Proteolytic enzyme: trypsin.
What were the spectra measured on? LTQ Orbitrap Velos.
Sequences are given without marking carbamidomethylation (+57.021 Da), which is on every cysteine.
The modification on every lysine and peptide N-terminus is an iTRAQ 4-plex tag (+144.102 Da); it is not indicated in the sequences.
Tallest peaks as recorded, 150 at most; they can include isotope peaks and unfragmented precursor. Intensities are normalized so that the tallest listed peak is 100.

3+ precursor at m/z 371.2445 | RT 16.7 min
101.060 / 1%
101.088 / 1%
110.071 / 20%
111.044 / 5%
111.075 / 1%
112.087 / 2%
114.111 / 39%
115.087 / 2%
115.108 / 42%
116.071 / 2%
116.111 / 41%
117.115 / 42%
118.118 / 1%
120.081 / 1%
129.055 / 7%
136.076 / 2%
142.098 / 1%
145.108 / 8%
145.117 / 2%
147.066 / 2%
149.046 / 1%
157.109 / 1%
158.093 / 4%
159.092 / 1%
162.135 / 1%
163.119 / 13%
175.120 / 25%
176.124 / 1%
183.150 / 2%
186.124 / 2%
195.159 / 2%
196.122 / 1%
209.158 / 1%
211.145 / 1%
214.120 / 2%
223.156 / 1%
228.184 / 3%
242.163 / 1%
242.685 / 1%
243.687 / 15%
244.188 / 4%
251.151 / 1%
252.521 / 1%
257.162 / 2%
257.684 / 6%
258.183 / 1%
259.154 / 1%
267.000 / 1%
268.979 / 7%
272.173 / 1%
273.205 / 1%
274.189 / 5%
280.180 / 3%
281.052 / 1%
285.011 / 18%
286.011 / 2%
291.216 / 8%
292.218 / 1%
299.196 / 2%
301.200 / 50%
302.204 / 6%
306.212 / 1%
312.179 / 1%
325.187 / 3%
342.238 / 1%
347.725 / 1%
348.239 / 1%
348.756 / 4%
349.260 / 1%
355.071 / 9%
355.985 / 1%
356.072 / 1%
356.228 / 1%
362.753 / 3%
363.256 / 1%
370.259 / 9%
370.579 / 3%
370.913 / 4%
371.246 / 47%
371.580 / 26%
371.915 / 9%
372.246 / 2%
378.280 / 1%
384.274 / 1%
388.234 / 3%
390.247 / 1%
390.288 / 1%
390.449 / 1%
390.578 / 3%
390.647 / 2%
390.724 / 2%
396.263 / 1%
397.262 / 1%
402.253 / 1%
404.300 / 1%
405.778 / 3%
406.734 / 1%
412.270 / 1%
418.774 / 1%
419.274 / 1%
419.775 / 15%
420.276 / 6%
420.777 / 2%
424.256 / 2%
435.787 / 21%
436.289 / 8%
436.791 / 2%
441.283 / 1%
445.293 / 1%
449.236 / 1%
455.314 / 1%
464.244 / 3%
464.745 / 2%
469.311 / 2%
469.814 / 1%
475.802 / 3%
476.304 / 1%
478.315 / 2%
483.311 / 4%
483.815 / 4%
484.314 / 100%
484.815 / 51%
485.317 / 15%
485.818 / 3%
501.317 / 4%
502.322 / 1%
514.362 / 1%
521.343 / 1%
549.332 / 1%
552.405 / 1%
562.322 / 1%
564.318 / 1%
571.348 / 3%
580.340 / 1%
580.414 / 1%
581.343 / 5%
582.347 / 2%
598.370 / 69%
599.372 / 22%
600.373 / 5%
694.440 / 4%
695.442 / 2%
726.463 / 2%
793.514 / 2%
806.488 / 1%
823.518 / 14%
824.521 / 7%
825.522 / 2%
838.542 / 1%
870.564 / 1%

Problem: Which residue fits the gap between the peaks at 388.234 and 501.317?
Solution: Delta = 113.083; match: leucine or isoleucine (L/I) (residue mass 113.084).

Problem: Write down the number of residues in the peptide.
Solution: It contains 7 residues.

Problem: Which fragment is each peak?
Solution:
mz,ion
175.120,y1
274.189,y2
388.234,y3
501.317,y4
598.370,y5
870.564,y6
435.787,y6 2+
242.163,b1
514.362,b2
257.684,b2 2+
306.212,b3 2+
362.753,b4 2+
838.542,b5
419.775,b5 2+
469.311,b6 2+
157.109,y1-H2O
158.093,y1-NH3
257.162,y2-NH3
581.343,y5-NH3
371.246,parent 3+
325.187,int. PIN
424.256,int. PINV
112.087,Imm-R-NH3
114.111,reporter ion
115.108,reporter ion
116.111,reporter ion
117.115,reporter ion
118.118,reporter ion M+1
176.124,y1 M+1
258.183,b2 2+ M+1
363.256,b4 2+ M+1
371.580,parent 3+ M+1
371.915,parent 3+ M+2
372.246,parent 3+ M+3
420.276,b5 2+ M+1
420.777,b5 2+ M+2
436.289,y6 2+ M+1
436.791,y6 2+ M+2
469.814,b6 2+ M+1
502.322,y4 M+1
582.347,y5-NH3 M+1
599.372,y5 M+1
600.373,y5 M+2

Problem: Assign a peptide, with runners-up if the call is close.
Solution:
- PKPINVR	99%